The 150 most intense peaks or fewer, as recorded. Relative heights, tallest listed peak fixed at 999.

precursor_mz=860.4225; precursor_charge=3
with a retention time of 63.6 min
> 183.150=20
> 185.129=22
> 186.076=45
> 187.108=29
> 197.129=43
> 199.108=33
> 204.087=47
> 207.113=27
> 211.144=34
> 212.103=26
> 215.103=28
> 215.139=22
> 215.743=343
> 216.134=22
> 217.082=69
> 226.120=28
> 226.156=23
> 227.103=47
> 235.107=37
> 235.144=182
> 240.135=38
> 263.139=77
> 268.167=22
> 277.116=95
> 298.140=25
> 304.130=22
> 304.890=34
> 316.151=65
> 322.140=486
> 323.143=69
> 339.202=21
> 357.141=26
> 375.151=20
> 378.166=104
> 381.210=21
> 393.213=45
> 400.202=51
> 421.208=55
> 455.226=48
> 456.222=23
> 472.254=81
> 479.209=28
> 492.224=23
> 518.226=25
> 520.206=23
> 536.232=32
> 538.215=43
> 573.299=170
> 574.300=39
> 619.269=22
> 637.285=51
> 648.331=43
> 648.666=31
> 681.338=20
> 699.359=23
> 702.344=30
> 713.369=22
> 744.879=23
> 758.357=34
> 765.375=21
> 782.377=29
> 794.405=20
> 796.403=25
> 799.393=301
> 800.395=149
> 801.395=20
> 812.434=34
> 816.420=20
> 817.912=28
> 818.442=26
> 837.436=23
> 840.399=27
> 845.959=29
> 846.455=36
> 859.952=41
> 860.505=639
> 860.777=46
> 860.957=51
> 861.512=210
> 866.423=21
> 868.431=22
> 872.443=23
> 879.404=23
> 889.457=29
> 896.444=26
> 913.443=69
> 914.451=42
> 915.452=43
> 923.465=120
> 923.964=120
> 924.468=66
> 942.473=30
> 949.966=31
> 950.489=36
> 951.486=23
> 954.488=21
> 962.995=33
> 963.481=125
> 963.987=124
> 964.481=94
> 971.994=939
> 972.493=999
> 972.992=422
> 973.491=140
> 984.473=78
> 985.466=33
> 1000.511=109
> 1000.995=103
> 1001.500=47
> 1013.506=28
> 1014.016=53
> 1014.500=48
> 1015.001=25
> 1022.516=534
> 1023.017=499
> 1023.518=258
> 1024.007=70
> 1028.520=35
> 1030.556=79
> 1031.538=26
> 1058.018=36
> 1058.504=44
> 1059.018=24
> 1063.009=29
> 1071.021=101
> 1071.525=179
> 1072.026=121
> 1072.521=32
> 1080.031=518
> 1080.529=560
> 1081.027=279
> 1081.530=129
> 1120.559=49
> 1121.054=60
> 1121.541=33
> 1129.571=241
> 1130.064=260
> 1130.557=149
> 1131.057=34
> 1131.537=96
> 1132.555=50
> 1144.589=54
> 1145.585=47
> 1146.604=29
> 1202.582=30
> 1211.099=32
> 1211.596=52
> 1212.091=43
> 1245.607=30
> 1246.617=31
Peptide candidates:
#1 SAYVDTPPNFRSIFANPETPAER [0.99]
Modifications: none
Elemental formula: C115H171N31O37
Calculated mass: 2578.2452 Da
Matched intensity: 74%
Cleavages seen: 15 of 22
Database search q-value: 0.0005
Protein match: Myofilin (HERILL_LOCUS15006, A0A7R8V4S6)
Residues: 50-72
Taxon: Hermetia illucens
Precursor neutral mass: 2578.246 Da
Annotation: 187.108 [internal VD-CO], 199.108 [internal TP], 207.113 [internal AY-CO], 212.103 [internal PN], 215.103 [internal VD], 217.082 [internal DT], 227.103 [internal PE], 235.107 [internal AY], 235.144 [internal YV-CO], 263.139 [internal YV], 298.140 [internal PAE], 304.130 [b3-H2O], 316.151 [internal VDT], 322.140 [b3], 323.143 [b3+i], 378.166 [internal YVD], 393.213 [a4], 400.202 [y7^2], 421.208 [b4], 455.226 [y4-NH3], 456.222 [internal PPNF], 472.254 [y4], 518.226 [b5-H2O], 536.232 [b5], 573.299 [y5], 574.300 [y5+i], 619.269 [b6-H2O], 637.285 [b6], 699.359 [internal PPNFRS], 702.344 [y6], 782.377 [y7-NH3], 799.393 [y7], 800.395 [y7+i], 801.395 [y7+2i], 817.912 [y14^2], 866.423 [y15-NH3^2], 913.443 [y8], 914.451 [y8+i], 915.452 [y8+2i], 923.465 [y16^2], 923.964 [y16^2+i], 924.468 [y16^2+2i], 962.995 [y17-H2O^2], 963.481 [y17-NH3^2], 963.987 [y17-NH3^2+i], 964.481 [y17-NH3^2+2i], 971.994 [y17^2], 972.493 [y17^2+i], 972.992 [y17^2+2i], 973.491 [y17^2+3i], 984.473 [y9], 1013.506 [y18-H2O^2], 1014.016 [y18-NH3^2], 1022.516 [y18^2], 1023.017 [y18^2+i], 1023.518 [y18^2+2i], 1071.021 [y19-H2O^2], 1071.525 [y19-NH3^2], 1072.026 [y19-NH3^2+i], 1072.521 [y19-NH3^2+2i], 1080.031 [y19^2], 1080.529 [y19^2+i], 1081.027 [y19^2+2i], 1081.530 [y19^2+3i], 1120.559 [y20-H2O^2], 1121.054 [y20-H2O^2+i], 1129.571 [y20^2], 1130.064 [y20^2+i], 1130.557 [y20^2+2i], 1131.057 [y20^2+3i], 1131.537 [y10], 1202.582 [y21-NH3^2], 1211.099 [y21^2], 1211.596 [y21^2+i], 1212.091 [y21^2+2i], 1246.617 [y22^2]

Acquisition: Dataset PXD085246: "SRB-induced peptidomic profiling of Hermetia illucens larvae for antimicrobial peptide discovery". In terms of species, the sample is from Hermetia illucens. Whole larvae collected 24 h after injection were ground in liquid nitrogen and lysed in 8 M urea with protease inhibitor, sonicated and centrifuged; peptides were collected by ultrafiltration and analysed by EASY-nLC 1200 nanoLC-MS/MS on a Q Exactive HF-X. Conditions of this sample: material: whole larvae; time: fifth-instar larvae, 24 h after challenge; treatment: untreated control; extract: 8 M urea lysate, ultrafiltration filtrate (peptides). Was there a digestion step? No, the peptides were measured without protease treatment. The mass spectrometer used was Q Exactive HF-X, with HCD as the fragmentation method.